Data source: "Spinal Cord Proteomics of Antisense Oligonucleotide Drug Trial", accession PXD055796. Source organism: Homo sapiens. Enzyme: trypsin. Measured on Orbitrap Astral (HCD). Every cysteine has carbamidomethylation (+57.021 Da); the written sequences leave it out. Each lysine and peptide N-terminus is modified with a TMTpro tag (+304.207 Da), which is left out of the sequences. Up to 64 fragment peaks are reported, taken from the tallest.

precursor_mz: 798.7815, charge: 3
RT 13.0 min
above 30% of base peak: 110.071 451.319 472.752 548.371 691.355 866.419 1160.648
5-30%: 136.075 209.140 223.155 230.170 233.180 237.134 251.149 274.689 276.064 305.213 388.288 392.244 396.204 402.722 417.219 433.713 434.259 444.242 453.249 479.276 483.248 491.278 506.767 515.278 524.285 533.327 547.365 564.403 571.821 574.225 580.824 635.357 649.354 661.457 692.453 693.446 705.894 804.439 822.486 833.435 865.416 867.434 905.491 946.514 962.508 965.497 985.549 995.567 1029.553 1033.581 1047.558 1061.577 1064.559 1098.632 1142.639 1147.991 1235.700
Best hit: LDGNELTLADCNLLPK
Reliability: good, 90%
Other contenders: n/a
Mods: only the fixed ones; Formula: C92[13C]14H178N22[15N]4O33S; Error: +4.4 ppm; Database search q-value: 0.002; Source protein: Chloride intracellular channel protein 1 (CLIC1, O00299); Residues: 168-183; Measured neutral mass: 2393.323 Da
Identified fragments:
451.319,y1
548.371,y2
274.689,y2^2
661.457,y3
533.327,b2
833.435,b5
946.514,b6
1047.558,b7
1160.648,b8
1029.553,b7-H2O
1142.639,b8-H2O
305.213,intact tag